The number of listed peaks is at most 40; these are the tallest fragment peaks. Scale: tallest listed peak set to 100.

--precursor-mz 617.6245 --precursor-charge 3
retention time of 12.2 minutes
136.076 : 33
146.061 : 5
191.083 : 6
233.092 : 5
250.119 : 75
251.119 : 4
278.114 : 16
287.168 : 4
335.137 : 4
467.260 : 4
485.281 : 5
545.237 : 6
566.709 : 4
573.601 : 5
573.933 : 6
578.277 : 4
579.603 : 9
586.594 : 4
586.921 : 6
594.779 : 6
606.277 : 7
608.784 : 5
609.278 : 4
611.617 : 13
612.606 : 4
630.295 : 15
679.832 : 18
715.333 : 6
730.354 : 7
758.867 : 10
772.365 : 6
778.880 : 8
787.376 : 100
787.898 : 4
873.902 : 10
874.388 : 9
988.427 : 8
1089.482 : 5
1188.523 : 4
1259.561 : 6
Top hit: NYGGTVAVTESGHTC[Propionamide]QR
Probability: 70%
Neutral mass: 1849.852 Da
Fragment annotation: 136.076: Imm-Y | 250.119: a2 | 278.114: b2 | 335.137: b3 | 545.237: y9²⁺ | 578.277: y4 | 594.779: y10²⁺ | 611.617: p-H2O³⁺ | 630.295: y11²⁺ | 679.832: y12²⁺ | 715.333: y5 | 730.354: y13²⁺ | 758.867: y14²⁺ | 772.365: y6 | 787.376: y15²⁺ | 988.427: y8 | 1089.482: y9

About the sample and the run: Enzymatic digestion was performed using trypsin. The experiment used HCD for fragmentation.